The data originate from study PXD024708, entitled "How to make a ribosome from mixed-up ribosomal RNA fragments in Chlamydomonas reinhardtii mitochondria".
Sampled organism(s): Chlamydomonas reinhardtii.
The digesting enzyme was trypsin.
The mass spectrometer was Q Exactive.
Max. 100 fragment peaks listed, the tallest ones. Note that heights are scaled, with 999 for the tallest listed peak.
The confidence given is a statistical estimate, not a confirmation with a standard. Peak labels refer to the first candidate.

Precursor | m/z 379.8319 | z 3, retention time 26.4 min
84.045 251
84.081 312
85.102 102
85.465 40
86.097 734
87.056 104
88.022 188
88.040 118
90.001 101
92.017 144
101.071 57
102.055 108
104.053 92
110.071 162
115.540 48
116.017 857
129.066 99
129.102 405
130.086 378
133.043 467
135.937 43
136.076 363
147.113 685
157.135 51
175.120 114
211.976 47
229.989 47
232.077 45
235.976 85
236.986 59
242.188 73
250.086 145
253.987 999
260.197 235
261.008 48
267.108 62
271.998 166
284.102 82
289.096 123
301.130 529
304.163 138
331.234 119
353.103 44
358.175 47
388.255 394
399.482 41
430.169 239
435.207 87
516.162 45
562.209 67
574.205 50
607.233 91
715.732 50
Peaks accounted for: {"imm(E-H2O)": 84.045, "imm(K-NH3)": 84.081, "imm(L/I)": 86.097, "imm(E)": 102.055, "imm(H)": 110.071, "y(1)-H2O": 129.102, "y(1)-NH3": 130.086, "imm(C(cam))": 133.043, "imm(Y)": 136.076, "y(1)": 147.113, "y(2)-H2O": 242.188, "y(2)": 260.197, "internal C(+57.02)GA": 289.096, "b(2)": 301.130, "y(3)": 331.234, "y(4)": 388.255, "b(3)": 430.169}
Best candidate: YHEC(+57.02)C(+57.02)GALK
Conf.: 99%
Modified residues: carbamidomethylation on C4 and carbamidomethylation on C5
Molecular formula: C47H72N14O15S2
Error: -0.4 ppm
Cleavages seen: 6 of 8
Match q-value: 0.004
Species: Chlamydomonas reinhardtii